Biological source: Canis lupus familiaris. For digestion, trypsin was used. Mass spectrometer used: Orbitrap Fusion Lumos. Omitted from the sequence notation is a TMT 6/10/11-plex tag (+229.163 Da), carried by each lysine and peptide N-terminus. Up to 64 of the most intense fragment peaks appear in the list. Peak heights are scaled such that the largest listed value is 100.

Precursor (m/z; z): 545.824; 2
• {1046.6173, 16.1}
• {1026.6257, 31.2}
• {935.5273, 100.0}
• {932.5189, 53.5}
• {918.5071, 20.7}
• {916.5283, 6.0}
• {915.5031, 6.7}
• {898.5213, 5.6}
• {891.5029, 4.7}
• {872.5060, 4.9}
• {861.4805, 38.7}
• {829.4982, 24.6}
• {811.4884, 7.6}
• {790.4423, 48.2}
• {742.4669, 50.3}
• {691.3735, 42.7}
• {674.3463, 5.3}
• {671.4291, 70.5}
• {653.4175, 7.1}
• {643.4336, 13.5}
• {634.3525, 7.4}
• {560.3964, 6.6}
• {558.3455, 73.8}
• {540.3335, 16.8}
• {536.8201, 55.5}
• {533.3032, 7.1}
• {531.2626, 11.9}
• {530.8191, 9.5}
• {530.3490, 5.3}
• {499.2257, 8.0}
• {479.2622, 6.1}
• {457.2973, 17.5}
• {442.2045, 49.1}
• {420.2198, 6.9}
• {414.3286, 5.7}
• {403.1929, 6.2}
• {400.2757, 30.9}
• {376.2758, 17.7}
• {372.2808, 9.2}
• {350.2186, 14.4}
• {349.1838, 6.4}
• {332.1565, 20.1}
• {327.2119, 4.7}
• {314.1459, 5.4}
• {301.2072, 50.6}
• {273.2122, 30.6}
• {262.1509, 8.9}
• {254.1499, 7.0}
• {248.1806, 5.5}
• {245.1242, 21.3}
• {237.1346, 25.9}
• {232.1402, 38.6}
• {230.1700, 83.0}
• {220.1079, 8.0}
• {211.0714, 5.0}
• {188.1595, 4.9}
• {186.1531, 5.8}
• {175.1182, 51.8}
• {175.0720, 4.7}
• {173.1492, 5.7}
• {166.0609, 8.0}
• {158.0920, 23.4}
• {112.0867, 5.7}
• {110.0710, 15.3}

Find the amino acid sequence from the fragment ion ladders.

Precursor m/z = 545.824, charge = 2+, neutral mass = 1089.633 Da.

y series (read from the C-terminus; start 19.018, water plus a proton):
y1 175.1182: +156.1004 = R
y2 262.1509: +87.0327 = S
y3 349.1838: +87.0329 = S
y4 420.2198: +71.0360 = A
y5 533.3032: +113.0834 = L/I
y6 634.3525: +101.0493 = T
y7 691.3735: +57.0210 = G
y8 790.4423: +99.0688 = V
From the last y ion to the intact peptide (MH+): 300.20 = A with the terminal +229.16

b series from the N-terminal end, starting value H+ (1.007):
b1 301.2072: +300.1999 = A with the terminal +229.16
b2 400.2757: +99.0685 = V
b3 457.2973: +57.0216 = G
b4 558.3455: +101.0482 = T
b5 671.4291: +113.0836 = L/I
b6 742.4669: +71.0378 = A
b7 829.4982: +87.0313 = S
b8 916.5283: +87.0301 = S
The whole peptide (MH+ - H2O) lies 156.10 above the last b ion, matching R

The matching sequence is AVGTLASSR, which has a calculated mass of 1089.635 Da. These steps cannot tell L from I.

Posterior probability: 99%
Peak labels:
  230.1700 intact tag
  558.3455 b4
  671.4291 b5
  536.8201 precursor-H2O 2+
  175.1182 y1
  301.2072 b1
  742.4669 b6
  790.4423 y8
  691.3735 y7
  400.2757 b2
  273.2122 a1
  829.4982 b7
  158.0920 y1-NH3
  245.1242 y2-NH3
  332.1565 y3-NH3
  457.2973 b3
  540.3335 b4-H2O
  643.4336 a5
  372.2808 a2
  262.1509 y2
  811.4884 b7-H2O
  634.3525 y6
  533.3032 y5
  653.4175 b5-H2O
  420.2198 y4
  349.1838 y3
  403.1929 y4-NH3
  916.5283 b8
  112.0867 immonium R-NH3
  898.5213 b8-H2O
  530.3490 a4
  674.3463 y7-NH3
  175.0720 SS internal